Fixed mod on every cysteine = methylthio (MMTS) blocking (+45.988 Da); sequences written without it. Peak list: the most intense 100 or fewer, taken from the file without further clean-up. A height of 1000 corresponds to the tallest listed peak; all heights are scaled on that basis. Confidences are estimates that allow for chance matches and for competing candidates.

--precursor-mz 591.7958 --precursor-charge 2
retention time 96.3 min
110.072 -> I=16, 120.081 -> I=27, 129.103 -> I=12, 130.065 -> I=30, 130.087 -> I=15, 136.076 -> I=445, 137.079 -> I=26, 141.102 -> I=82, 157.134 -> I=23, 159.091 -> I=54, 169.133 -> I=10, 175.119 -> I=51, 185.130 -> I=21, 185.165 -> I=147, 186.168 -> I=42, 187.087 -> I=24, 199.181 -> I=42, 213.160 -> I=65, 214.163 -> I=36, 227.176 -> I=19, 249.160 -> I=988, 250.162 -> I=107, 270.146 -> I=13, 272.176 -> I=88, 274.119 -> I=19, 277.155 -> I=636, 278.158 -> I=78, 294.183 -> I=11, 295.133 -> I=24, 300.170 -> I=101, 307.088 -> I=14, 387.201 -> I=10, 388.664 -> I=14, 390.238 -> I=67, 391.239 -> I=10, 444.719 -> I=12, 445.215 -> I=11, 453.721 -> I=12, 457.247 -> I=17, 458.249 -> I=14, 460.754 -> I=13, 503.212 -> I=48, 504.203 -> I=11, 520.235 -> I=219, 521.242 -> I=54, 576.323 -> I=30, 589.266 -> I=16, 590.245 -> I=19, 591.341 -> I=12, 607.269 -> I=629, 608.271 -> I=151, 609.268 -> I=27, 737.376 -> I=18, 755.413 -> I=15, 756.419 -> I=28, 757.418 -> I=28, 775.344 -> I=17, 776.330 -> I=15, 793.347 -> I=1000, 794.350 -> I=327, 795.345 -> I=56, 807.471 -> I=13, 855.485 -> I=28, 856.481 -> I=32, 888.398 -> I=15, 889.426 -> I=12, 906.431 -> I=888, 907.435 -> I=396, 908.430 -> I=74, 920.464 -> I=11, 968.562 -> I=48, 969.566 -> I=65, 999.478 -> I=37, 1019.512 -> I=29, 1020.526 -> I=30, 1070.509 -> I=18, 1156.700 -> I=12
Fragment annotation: 175.119 y1 +R; 520.235 y4 +PVC; 607.269 y5 +S; 793.347 y6 +W; 906.431 y7 +I; 453.721 y7^2; 1019.512 y8 +I; 277.155 b2 +YI; 390.238 b3 +I; 576.323 b4 +W; 307.088 y2-NH3; 503.212 y4-NH3; 295.133 y5-H2O^2; 775.344 y6-H2O; 388.664 y6-NH3^2; 444.719 y7-H2O^2; 249.160 a2; 199.181 II-CO internal; 227.176 II internal; 272.176 IW-CO internal; 274.119 WS internal; 300.170 IW internal; 387.201 IWS internal; 136.076 Imm-Y; 159.091 Imm-W; 137.079 Imm-Y iso1; 250.162 a2 iso1; 278.158 b2 iso1; 391.239 b3 iso1; 521.242 y4 iso1; 608.271 y5 iso1; 794.350 y6 iso1; 907.435 y7 iso1; 908.430 y7 iso2
Possible identities:
1) YIIWSPVCR (firm, 99%)
Mods: only the fixed ones
Calculated monoisotopic mass: 1181.5726 Da
Error: +3.8 ppm
Intensity explained: 85%
Bond coverage: 6 of 8
Neutral mass: 1181.577 Da
Order not shown by the fragments: P6-C8

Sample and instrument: Sample: Rattus norvegicus. The study asks how a spontaneous nonsense mutation in the Tuft1 gene, found in the BXH6 recombinant inbred rat strain, affects glucose and lipid metabolism. Liver proteomes of four wild-type and four Tuft1 mutant BXH6 rats were compared by label-free DDA proteomics. Recorded for this sample: strain: BXH6 recombinant inbred; material: liver; genotype: wild type. The sample was digested using trypsin. Fragment spectra were generated by HCD and measured on Orbitrap Exploris 480.